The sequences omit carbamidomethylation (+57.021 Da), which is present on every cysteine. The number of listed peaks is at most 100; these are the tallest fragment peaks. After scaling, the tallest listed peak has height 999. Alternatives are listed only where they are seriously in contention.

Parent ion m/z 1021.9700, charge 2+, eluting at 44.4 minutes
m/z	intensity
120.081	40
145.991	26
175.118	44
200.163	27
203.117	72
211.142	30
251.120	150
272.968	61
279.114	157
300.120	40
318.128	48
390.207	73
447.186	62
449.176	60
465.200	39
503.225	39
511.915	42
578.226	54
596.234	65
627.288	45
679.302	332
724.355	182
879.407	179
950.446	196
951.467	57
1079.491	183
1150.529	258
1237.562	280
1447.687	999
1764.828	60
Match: FMSTEPLSAEASLSSDSQR, probability 99%
Chemical formula: C84H135N23O34S
Calculated monoisotopic mass: 2041.9262 Da
Precursor mass error: -0.4 ppm
Backbone bonds with an ion: 10 of 18
Interpreted peaks:
| m/z | ion |
|---|---|
| 175.118 | y1 |
| 390.207 | y3 |
| 679.302 | y6 |
| 879.407 | y8 |
| 950.446 | y9 |
| 1079.491 | y10 |
| 1150.529 | y11 |
| 1237.562 | y12 |
| 1447.687 | y14 |
| 724.355 | y14(2+) |
| 1764.828 | y17 |
| 279.114 | b2 |
| 596.234 | b5 |
| 449.176 | b4-18 |
| 578.226 | b5-18 |
| 251.120 | a2 |
| 211.142 | internal PL |
| 300.120 | internal STE-18 |
| 318.128 | internal STE |
| 120.081 | imm. F |

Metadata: Sample species: Homo sapiens. Peptide fragmentation: HCD.